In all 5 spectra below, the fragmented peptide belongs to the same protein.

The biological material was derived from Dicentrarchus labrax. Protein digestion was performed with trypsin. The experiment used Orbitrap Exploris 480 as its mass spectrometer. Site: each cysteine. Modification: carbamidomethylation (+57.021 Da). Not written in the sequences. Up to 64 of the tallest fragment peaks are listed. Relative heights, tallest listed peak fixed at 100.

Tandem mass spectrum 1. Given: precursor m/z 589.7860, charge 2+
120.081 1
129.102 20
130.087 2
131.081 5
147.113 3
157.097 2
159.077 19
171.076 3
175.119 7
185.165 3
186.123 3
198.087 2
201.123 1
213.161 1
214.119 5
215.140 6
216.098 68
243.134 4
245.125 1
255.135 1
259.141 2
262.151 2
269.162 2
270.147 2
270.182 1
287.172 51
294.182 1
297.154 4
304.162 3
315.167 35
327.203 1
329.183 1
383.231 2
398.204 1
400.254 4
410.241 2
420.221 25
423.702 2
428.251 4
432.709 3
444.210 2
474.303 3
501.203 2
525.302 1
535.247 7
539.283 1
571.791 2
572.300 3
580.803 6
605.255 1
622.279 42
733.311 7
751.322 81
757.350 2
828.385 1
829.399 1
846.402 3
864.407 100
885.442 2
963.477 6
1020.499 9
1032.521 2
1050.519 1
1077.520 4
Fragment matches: int GV-28 (129.102), a_2 (131.081), int GV (157.097), b_2 (159.077), y_1 (175.119), int VI-28 (185.165), b_3-18 (198.087), int VI (213.161), int GGV (214.119), int IE-28 (215.140), b_3 (216.098), int IE (243.134), y_2-17 (245.125), y_2 (262.151), int GVI (270.182), a_4 (287.172), b_4-18 (297.154), b_4 (315.167), int GGVI (327.203), a_5 (400.254), b_5-18 (410.241), y_4 (420.221), y_8-18^2+ (423.702), b_5 (428.251), y_8^2+ (432.709), y_5 (535.247), b_6-18 (539.283), y_6-17 (605.255), y_6 (622.279), y_7-18 (733.311), y_7 (751.322), y_8-18 (846.402), y_8 (864.407), y_9 (963.477), y_10 (1020.499), y_11 (1077.520)
Match: TGGVIESDGTSR
Conf.: near certain

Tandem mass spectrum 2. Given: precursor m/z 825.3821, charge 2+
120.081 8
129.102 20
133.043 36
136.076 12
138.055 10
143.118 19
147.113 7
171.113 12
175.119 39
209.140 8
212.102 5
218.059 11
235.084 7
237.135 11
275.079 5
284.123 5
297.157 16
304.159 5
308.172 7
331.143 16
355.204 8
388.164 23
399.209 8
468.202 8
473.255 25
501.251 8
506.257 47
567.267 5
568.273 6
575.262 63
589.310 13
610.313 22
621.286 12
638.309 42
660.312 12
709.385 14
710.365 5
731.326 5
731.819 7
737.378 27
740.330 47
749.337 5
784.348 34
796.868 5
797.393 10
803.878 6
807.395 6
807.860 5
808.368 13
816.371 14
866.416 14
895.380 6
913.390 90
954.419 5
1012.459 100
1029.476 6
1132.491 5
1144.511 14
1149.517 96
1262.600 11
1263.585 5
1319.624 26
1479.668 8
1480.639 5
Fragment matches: imm C(cam) (133.043), imm Y (136.076), a_2 (143.118), b_2 (171.113), y_1 (175.119), int HV-28 (209.140), int CG (218.059), int HV (237.135), y_2 (304.159), int GLH (308.172), b_3 (331.143), b_4 (388.164), int CGLH (468.202), a_5 (473.255), b_5 (501.251), y_4 (506.257), y_9^2+ (575.262), a_6 (610.313), y_5 (621.286), b_6 (638.309), y_11^2+ (660.312), a_7 (709.385), y_12-18^2+ (731.326), y_12-17^2+ (731.819), b_7 (737.378), y_12^2+ (740.330), y_6 (784.348), y_13^2+ (796.868), prec-18^2+ (816.371), b_8 (866.416), y_7-18 (895.380), y_7 (913.390), y_8 (1012.459), b_9 (1029.476), y_9-17 (1132.491), b_10 (1144.511), y_9 (1149.517), y_10 (1262.600), y_11 (1319.624)
Match: GLCGLHVEYDTTER
Conf.: near certain

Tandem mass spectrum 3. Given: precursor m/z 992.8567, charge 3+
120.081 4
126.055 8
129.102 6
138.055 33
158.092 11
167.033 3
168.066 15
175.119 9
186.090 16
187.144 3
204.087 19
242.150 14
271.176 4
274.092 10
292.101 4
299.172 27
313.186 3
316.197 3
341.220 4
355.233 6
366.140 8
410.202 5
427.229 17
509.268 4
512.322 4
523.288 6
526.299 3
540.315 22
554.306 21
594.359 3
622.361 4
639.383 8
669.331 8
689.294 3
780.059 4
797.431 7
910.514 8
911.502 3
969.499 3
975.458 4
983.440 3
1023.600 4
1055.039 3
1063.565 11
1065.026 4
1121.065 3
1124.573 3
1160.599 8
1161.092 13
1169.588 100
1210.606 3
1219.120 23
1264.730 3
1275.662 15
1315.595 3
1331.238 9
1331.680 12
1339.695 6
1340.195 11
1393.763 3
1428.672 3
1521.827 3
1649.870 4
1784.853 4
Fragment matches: a_2 (158.092), y_1 (175.119), b_2 (186.090), int LQ (242.150), a_3 (271.176), b_3 (299.172), int ALQ (313.186), int QLV (341.220), int LQL (355.233), b_4-17 (410.202), b_4 (427.229), a_5 (512.322), b_5-17 (523.288), b_5 (540.315), y_4 (554.306), b_6-17 (622.361), b_6 (639.383), y_5 (669.331), int PDSTCK (689.294), y_6 (797.431), y_7 (910.514), y_15^2+ (969.499), y_8 (1023.600), y_17-17^2+ (1055.039), y_17^2+ (1063.565), y_18^2+ (1121.065), y_19-18^2+ (1160.599), y_19-17^2+ (1161.092), y_19^2+ (1169.588), y_20-17^2+ (1210.606), y_20^2+ (1219.120), y_10 (1264.730), y_21^2+ (1275.662), y_22^2+ (1339.695), y_22^2+ M+1 (1340.195), y_11 (1393.763), y_12 (1521.827), y_13 (1649.870)
Match: NALQLVPDSTCKQQEQLLLKDHLER
Conf.: near certain

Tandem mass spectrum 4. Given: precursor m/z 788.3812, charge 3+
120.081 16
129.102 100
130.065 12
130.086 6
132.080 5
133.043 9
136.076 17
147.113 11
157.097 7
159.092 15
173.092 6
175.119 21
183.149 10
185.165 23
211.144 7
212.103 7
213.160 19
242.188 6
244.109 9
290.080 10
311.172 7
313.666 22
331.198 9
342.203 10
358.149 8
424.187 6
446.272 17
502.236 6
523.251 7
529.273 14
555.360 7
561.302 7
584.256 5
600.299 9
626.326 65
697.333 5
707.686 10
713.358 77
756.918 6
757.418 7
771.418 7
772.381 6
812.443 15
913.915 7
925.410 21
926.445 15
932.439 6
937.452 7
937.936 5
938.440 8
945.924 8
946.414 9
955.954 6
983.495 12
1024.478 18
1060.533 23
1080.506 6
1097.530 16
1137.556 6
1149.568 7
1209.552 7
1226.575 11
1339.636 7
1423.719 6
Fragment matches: imm C(cam) (133.043), y_1 (175.119), a_2 (185.165), int PN (212.103), b_2 (213.160), int EC (290.080), int PNV (311.172), y_5^2+ (313.666), b_3 (342.203), b_4 (502.236), int PDPNV (523.251), y_4 (529.273), y_5 (626.326), y_6 (713.358), b_8 (925.410), y_9 (983.495), b_9 (1024.478), y_10-17 (1080.506), y_10 (1097.530), b_10 (1137.556), y_11-17 (1209.552), y_11 (1226.575)
Match: IVECPDPNVLENGNVSPPQER
Conf.: near certain

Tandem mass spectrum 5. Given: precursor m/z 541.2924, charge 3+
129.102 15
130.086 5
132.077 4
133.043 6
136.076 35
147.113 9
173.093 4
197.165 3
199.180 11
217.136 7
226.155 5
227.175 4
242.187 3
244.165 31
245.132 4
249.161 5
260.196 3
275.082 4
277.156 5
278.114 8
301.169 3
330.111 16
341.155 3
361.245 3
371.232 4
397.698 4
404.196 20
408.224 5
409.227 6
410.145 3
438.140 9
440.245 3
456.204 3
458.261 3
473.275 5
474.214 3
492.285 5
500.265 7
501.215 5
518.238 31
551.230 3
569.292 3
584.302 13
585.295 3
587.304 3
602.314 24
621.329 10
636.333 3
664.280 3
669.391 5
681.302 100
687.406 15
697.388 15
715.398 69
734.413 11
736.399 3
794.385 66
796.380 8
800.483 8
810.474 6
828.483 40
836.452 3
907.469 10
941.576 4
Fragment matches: y_1-18 (129.102), y_1-17 (130.086), imm C(cam) (133.043), imm Y (136.076), y_1 (147.113), int LL-28 (199.180), y_2-18 (226.155), int LL (227.175), b_2 (242.187), y_2 (244.165), int IY-28 (249.161), int NC (275.082), int IY (277.156), int YN (278.114), y_5^2+ (341.155), b_3 (371.232), y_6^2+ (397.698), y_3 (404.196), b_4-18 (440.245), b_4 (458.261), y_4-17 (501.215), y_4 (518.238), int IYNC (551.230), b_6-18 (584.302), b_6 (602.314), y_5-17 (664.280), y_5 (681.302), a_7 (687.406), b_7-18 (697.388), b_7 (715.398), y_6 (794.385), a_8 (800.483), b_8-18 (810.474), b_8 (828.483), y_7 (907.469)
Match: KLESGSLLIYNCPK
Conf.: near certain
Probably mixed in: EAM(+15.99)LEMTLK [z=2] - y_2 (260.196), y_3 (361.245), y_4 (492.285), y_5 (621.329), y_6 (734.413)

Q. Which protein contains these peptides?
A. C3/C5 convertase (LOC127363596, A0A8C4EH92).

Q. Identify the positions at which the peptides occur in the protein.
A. KLESGSLLIYNCPK (62-75), IVECPDPNVLENGNVSPPQER (107-127), GLCGLHVEYDTTER (479-492), NALQLVPDSTCKQQEQLLLKDHLER (610-634), TGGVIESDGTSR (731-742).

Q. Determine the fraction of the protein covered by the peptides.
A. 11% of the sequence (86 out of 775 residues).